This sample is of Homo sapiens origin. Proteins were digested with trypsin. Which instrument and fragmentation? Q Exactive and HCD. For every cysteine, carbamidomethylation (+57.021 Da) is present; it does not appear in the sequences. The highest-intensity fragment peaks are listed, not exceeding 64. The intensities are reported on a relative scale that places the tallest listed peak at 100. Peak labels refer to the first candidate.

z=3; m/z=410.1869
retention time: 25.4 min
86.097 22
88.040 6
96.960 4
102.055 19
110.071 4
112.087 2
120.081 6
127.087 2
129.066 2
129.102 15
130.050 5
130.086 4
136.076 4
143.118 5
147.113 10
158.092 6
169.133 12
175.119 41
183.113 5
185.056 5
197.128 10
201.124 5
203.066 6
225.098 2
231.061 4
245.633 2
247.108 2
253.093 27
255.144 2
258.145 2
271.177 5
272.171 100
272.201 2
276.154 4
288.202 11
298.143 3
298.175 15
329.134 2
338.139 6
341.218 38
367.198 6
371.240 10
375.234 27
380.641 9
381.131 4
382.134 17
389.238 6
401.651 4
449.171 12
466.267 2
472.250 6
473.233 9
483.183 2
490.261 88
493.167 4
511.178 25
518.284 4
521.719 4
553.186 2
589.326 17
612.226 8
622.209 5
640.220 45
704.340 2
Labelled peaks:
y1	175.119
y2	288.202
y3	375.234
y4	490.261
y4++	245.633
y5	589.326
b2	253.093
b3	382.134
b4	511.178
b5	640.220
y1-NH3	158.092
y2-NH3	271.177
y4-H2O	472.250
y4-NH3	473.233
b4-H2O	493.167
b5-H2O	622.209
a1	88.040
a2	225.098
a4	483.183
a5	612.226
int(SL-H2O)	183.113
int(N[Deamidated]S-H2O)	185.056
int(SL)	201.124
int(N[Deamidated]S)	203.066
imm. L/I	86.097
imm. E	102.055
imm. H	110.071
imm. R-NH3	112.087
Likeliest peptide: N[Deamidated]HEEEVN[Deamidated]SLR
Confidence: very high
Mods: deamidation on N1 and deamidation on N7
Chemical formula: C49H77N15O22
Mass error: +1.7 ppm
Cleavages seen: 8 of 9
Precursor neutral mass: 1227.539 Da